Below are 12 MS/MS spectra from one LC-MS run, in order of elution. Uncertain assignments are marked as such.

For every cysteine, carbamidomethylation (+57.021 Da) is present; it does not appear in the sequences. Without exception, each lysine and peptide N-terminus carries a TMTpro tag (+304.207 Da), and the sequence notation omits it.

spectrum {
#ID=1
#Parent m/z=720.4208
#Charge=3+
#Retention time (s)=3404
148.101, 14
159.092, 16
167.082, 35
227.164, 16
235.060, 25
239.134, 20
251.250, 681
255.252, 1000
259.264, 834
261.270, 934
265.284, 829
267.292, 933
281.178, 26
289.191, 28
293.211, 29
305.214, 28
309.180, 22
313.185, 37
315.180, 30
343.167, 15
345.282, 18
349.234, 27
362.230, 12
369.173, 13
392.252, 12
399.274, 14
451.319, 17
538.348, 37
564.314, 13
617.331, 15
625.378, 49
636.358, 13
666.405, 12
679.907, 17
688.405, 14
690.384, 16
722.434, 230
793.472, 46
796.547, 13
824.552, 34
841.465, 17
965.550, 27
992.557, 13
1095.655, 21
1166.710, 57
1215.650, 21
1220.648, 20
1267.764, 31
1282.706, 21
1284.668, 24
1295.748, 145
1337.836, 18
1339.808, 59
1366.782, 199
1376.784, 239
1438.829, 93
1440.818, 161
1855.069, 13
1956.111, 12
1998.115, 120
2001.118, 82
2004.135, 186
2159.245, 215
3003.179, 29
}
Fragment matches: 451.319: y(1), 538.348: y(2), 625.378: y(3), 722.434: y(4), 793.472: y(5), 392.252: b(1), 824.552: b(2), 1095.655: b(5), 1166.710: b(6), 1295.748: b(7), 1366.782: b(8), 1220.648: y(10)-H2O, 796.547: a(2), 2159.245: p, 305.214: tag ion
Interpretation: SKPSSAEAAPSSK - strong

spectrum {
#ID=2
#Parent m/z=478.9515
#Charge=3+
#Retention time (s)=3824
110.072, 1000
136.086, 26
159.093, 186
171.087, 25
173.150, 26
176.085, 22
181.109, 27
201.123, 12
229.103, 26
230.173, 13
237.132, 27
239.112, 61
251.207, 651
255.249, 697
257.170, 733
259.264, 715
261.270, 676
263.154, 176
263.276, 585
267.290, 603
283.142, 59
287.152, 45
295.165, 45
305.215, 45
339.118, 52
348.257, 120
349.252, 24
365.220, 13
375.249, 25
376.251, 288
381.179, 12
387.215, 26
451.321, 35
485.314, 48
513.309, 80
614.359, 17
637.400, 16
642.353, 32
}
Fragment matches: 451.321: y(1), 637.400: y(2), 376.251: b(1), 513.309: b(2), 642.353: b(3), 348.257: a(1), 485.314: a(2), 614.359: a(3), 110.072: imm(H), 159.093: imm(W), 305.215: tag ion
Interpretation: AHEVGWK - weak

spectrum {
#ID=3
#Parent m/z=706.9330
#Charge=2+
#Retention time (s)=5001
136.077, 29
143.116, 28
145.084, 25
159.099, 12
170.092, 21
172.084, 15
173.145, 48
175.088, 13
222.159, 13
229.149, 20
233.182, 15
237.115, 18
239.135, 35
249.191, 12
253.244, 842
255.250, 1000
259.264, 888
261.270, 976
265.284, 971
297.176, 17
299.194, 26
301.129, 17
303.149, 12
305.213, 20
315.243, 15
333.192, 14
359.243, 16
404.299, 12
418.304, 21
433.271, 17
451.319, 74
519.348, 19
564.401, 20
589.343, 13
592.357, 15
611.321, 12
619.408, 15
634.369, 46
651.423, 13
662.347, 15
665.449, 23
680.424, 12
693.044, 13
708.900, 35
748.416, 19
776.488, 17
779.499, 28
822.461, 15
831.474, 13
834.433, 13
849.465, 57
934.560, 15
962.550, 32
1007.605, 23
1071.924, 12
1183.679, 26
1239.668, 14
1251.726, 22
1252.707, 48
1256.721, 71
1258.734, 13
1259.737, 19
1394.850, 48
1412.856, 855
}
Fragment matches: 451.319: y(1), 564.401: y(2), 665.449: y(3), 779.499: y(4), 1007.605: y(6), 519.348: b(2), 634.369: b(3), 748.416: b(4), 849.465: b(5), 962.550: b(6), 1412.856: p, 305.213: tag ion
Interpretation: TLDNTLK - moderate

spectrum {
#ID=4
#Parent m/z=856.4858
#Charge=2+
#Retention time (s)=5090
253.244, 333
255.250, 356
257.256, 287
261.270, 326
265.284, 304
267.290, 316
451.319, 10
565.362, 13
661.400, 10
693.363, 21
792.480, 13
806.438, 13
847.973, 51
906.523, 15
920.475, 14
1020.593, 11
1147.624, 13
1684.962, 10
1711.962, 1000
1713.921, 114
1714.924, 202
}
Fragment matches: 451.319: y(1), 565.362: y(2), 792.480: y(4), 906.523: y(5), 693.363: b(3), 806.438: b(4), 920.475: b(5), 1147.624: b(7), 847.973: p-NH3(2+), 1711.962: p
Interpretation: EQMLNVQNK - strong

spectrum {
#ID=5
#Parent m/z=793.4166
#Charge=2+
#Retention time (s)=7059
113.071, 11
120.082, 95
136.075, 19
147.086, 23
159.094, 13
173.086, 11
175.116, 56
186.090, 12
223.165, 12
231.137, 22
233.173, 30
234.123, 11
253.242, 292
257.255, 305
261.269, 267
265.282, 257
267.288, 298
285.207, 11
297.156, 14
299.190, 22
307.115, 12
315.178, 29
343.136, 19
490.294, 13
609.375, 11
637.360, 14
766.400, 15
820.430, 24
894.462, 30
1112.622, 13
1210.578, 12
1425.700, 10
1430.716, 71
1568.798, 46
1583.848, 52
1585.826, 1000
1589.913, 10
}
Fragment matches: 175.116: y(1), 820.430: y(6), 1210.578: y(9), 490.294: b(2), 637.360: b(3), 766.400: b(4), 894.462: b(5), 609.375: a(3), 1585.826: p, 120.082: imm(F)
Interpretation: ANFEQFLQER - strong

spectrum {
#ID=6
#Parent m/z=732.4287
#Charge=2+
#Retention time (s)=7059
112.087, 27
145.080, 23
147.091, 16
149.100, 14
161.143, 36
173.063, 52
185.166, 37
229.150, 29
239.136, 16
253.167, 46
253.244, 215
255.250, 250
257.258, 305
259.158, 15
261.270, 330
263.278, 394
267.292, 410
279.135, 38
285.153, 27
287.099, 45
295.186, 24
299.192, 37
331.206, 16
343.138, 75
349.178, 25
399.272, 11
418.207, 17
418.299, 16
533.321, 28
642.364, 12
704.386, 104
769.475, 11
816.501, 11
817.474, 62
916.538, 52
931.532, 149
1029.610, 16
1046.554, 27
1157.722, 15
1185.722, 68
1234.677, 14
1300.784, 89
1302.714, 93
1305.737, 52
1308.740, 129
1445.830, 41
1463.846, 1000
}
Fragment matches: 279.135: y(2), 931.532: y(8), 1046.554: y(9), 418.299: b(1), 533.321: b(2), 704.386: b(4), 817.474: b(5), 916.538: b(6), 1029.610: b(7), 1185.722: b(8), 418.207: y(3)-NH3, 1157.722: a(8), 1463.846: p, 112.087: imm(R-NH3)
Interpretation: IDGNLVIRPY - strong

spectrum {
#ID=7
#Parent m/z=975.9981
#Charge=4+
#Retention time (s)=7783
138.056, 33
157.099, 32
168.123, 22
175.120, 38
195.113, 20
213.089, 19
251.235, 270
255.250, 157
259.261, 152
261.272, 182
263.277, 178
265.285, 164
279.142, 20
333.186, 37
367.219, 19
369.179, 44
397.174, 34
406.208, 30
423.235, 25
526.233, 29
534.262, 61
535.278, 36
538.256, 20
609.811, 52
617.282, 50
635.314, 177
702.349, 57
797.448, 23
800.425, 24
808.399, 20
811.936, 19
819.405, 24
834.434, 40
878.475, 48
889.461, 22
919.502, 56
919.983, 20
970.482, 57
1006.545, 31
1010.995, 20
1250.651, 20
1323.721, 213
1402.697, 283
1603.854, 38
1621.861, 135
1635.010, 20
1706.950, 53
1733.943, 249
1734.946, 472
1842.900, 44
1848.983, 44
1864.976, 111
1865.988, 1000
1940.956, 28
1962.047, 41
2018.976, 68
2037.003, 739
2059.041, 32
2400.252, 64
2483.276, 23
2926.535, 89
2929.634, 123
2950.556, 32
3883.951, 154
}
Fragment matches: 175.120: y(1), 878.475: y(8), 1006.545: y(9), 609.811: y(11)(2+), 1402.697: y(13), 1842.900: y(17), 970.482: y(18)(2+), 2037.003: y(19), 1323.721: b(6), 1733.943: b(10), 1864.976: b(11), 1962.047: b(12), 2059.041: b(13), 2018.976: y(19)-H2O, 397.174: int. PSPD, 406.208: int. PPPN, 635.314: int. PPPNQT, 1734.946: b(10) iso1
Interpretation: DKENLDP(+15.99)SN(-17.03)LMPPPNQTPSPDQPFALSTSR - very weak; else DKENLDPSN(-17.03)LM(+15.99)PPPNQTPSPDQPFALSTSR - very weak
These differ only in where the modification sits.

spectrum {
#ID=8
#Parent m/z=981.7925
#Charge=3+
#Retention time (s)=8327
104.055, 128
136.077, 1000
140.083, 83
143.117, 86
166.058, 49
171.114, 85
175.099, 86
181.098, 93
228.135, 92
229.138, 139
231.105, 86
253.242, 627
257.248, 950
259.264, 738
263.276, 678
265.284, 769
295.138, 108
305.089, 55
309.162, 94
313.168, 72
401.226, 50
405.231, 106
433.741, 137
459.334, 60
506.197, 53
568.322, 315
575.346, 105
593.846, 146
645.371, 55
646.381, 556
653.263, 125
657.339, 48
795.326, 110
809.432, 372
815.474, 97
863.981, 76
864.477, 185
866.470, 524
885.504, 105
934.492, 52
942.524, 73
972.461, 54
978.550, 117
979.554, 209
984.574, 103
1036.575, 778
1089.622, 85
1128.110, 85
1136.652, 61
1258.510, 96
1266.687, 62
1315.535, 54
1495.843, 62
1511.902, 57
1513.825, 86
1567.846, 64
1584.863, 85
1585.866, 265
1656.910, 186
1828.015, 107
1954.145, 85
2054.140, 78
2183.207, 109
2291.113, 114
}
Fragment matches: 653.263: y(5), 1258.510: y(10), 1315.535: y(11), 575.346: b(3), 646.381: b(4), 866.470: b(6), 979.554: b(7), 1036.575: b(8), 1266.687: b(10), 2291.113: b(19), 795.326: y(13)-NH3(2+), 228.135: int. GLG, 401.226: int. RPF, 104.055: imm(M), 136.077: imm(Y)
Interpretation: QAAAYGLGVMAQYGGDNYRPFCTE - strong

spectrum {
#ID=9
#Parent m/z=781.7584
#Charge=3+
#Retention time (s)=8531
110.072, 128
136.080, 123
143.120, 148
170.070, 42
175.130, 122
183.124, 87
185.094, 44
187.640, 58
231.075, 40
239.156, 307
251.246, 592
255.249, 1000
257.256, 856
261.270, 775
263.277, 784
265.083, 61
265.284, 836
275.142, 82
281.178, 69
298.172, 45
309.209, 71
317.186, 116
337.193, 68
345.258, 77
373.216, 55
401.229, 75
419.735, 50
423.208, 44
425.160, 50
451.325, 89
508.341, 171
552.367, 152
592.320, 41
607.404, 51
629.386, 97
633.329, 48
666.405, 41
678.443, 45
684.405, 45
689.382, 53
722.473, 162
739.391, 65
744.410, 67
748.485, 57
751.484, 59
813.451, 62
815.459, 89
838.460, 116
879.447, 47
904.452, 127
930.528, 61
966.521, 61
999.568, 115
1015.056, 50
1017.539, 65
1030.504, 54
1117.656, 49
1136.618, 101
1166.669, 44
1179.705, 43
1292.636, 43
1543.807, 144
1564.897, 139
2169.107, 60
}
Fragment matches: 451.325: y(1), 552.367: y(2), 722.473: y(4), 1179.705: y(9), 629.386: b(3), 744.410: b(4), 904.452: b(5), 1017.539: b(6)
Interpretation: PLNDCIFTVEGAGLTK - moderate

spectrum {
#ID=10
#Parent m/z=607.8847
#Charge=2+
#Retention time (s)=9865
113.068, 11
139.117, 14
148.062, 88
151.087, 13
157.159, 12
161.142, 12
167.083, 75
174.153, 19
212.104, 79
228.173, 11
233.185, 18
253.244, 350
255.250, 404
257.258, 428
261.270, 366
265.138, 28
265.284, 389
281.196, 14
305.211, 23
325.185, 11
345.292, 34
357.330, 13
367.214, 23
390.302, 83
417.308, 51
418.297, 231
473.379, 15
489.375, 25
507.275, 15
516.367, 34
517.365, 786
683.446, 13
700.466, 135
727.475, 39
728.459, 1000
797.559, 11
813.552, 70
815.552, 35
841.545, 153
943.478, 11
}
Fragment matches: 148.062: y(1), 418.297: b(1), 517.365: b(2), 728.459: b(4), 841.545: b(5), 390.302: a(1), 489.375: a(2), 700.466: a(4), 813.552: a(5), 212.104: int. PN, 325.185: int. PNI, 305.211: tag ion
Interpretation: IVPNILLE - strong

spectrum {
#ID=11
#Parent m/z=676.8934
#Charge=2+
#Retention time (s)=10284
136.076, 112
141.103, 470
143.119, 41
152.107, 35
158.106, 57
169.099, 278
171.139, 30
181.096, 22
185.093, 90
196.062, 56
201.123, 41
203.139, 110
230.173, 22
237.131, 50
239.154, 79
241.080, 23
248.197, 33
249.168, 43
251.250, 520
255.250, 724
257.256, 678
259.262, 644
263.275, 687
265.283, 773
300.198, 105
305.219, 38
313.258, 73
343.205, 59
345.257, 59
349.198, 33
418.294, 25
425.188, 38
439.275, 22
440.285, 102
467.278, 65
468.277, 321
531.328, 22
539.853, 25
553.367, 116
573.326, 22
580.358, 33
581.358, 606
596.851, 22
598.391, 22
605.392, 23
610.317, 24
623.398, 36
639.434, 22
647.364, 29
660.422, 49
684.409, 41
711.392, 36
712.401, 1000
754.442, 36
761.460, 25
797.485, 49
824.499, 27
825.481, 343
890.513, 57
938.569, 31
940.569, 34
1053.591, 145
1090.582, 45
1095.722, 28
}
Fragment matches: 203.139: y(2), 468.277: b(1), 581.358: b(2), 712.401: b(3), 825.481: b(4), 938.569: b(5), 1053.591: b(6), 440.285: a(1), 553.367: a(2), 684.409: a(3), 797.485: a(4), 136.076: imm(Y)
Interpretation: YIMILDPAI - very strong

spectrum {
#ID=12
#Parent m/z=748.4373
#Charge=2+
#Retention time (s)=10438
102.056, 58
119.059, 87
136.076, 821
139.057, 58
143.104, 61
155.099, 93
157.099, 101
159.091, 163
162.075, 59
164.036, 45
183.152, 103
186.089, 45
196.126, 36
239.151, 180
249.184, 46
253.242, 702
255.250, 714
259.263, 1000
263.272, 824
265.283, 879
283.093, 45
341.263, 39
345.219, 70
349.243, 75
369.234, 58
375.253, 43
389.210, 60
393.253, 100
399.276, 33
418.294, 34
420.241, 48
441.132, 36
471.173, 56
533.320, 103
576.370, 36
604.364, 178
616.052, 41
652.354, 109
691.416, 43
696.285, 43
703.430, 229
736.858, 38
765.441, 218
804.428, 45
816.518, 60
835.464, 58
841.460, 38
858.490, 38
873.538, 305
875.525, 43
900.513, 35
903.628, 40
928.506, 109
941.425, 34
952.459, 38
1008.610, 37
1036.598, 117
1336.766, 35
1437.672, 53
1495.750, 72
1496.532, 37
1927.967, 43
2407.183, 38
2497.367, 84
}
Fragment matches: 420.241: b(1), 533.320: b(2), 604.364: b(3), 703.430: b(4), 816.518: b(5), 873.538: b(6), 1036.598: b(7), 576.370: a(3), 1008.610: a(7), 136.076: imm(Y)
Interpretation: DLAVLGYLSQL - moderate

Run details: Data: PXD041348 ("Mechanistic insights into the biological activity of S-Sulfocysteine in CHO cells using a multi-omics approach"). Taxon: Cricetulus griseus. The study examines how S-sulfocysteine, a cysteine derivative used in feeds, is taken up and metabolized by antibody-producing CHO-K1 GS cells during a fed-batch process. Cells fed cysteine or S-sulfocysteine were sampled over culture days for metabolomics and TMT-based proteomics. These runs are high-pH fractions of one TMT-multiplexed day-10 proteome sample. Cell pellets lysed in RIPA, reduced/alkylated, on-bead trypsin digestion (KingFisher), TMTpro 16plex labeling, mixed, high-pH reversed-phase fractionation; nanoLC on Aurora C18 column with timsTOF Pro in DDA-PASEF positive mode. The sample: run type: fraction series; strain: CHO-K1 GS; material: cells; extract: tryptic peptides, high pH reversed-phase fraction; fraction: fraction 3. The protease used was trypsin. The instrument in this experiment was timsTOF Pro.